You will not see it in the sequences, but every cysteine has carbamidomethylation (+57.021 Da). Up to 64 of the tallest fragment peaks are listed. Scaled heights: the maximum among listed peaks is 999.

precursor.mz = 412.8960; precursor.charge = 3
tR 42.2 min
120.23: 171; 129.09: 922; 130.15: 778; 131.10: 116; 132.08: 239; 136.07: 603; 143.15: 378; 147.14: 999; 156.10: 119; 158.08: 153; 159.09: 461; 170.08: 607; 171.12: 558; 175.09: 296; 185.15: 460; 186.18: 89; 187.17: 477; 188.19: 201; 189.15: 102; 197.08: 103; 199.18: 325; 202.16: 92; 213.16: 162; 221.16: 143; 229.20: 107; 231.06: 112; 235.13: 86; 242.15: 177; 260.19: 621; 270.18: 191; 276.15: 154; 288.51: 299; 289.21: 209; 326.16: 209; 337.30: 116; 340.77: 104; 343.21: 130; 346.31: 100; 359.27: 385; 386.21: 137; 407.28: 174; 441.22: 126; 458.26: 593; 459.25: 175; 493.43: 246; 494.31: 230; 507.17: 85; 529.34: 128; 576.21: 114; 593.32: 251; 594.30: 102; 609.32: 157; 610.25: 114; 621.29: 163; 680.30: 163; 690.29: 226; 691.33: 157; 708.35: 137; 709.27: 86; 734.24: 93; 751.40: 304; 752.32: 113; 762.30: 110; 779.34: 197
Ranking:
  WRDYSAVVIK [very high, 99%]
PTMs: none | Precursor error: -0.1 ppm | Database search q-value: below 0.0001 | Source protein: PgPepO oligopeptidase Metallo peptidase MEROPS family M13 (MSMEI_0227, I7FCS2) | Location: 409-418 | Neutral mass: 1235.666 Da
Annotation: 147.14 is y1 +K; 260.19 is y2 +I; 359.27 is y3 +V; 529.34 is y5 +AV; 343.21 is b2 +WR; 621.29 is b4 +DY; 708.35 is b5 +S; 779.34 is b6 +A; 129.09 is y1-H2O; 242.15 is y2-H2O; 326.16 is b2-NH3; 690.29 is b5-H2O; 593.32 is a4; 441.22 is b3-NH3 or y4-NH3; 458.26 is b3 or y4; 136.07 is imm(Y); 159.09 is imm(W)

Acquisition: This sample is of Mycolicibacterium smegmatis origin. The sample: material: whole cells; medium: Middlebrook 7H9; time: mid-exponential phase (OD600 0.8); genotype: nagA deletion mutant. For digestion, trypsin was used. Which instrument? Orbitrap Fusion. MS2 resolution: low (0.5 m/z tolerance).